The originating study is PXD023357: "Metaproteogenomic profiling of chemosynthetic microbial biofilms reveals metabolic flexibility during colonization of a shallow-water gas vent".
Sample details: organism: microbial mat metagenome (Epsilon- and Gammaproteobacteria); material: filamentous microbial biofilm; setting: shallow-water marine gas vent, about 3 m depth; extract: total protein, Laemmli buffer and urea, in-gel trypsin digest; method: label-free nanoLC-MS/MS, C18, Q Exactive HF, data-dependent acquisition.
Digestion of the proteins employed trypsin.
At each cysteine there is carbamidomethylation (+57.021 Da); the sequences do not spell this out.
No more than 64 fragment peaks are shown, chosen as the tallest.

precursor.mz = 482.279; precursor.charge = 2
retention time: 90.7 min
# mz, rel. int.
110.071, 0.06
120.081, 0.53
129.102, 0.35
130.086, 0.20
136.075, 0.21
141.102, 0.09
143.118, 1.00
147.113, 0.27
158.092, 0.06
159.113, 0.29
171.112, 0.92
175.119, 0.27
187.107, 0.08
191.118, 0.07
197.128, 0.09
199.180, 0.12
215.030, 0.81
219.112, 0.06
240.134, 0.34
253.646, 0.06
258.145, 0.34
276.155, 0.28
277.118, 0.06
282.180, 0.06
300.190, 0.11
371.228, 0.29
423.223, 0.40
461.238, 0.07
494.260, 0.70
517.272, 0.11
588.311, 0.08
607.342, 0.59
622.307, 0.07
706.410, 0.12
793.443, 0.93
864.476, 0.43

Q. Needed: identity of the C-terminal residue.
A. Lysine (K)

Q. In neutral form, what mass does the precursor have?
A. 962.543 Da, calculated as (m/z − 1.00728) × 2.

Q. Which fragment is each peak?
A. imm F (120.081), y1-H2O (129.102), y1-NH3 (130.086), a2 (143.118), y1 (147.113), int SV-CO (159.113), b2 (171.112), int SV (187.107), int AF-CO (191.118), int AF (219.112), b3-H2O (240.134), b3 (258.145), y2 (276.155), int FE (277.118), int SVL-H2O (282.180), int SVL (300.190), int ASVL (371.228), y3 (423.223), int LAFE (461.238), y4 (494.260), y5 (607.342), y6 (706.410), y7 (793.443), y8 (864.476)

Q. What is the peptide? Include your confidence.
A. VASVLAFEK
Confidence in the match: 0.99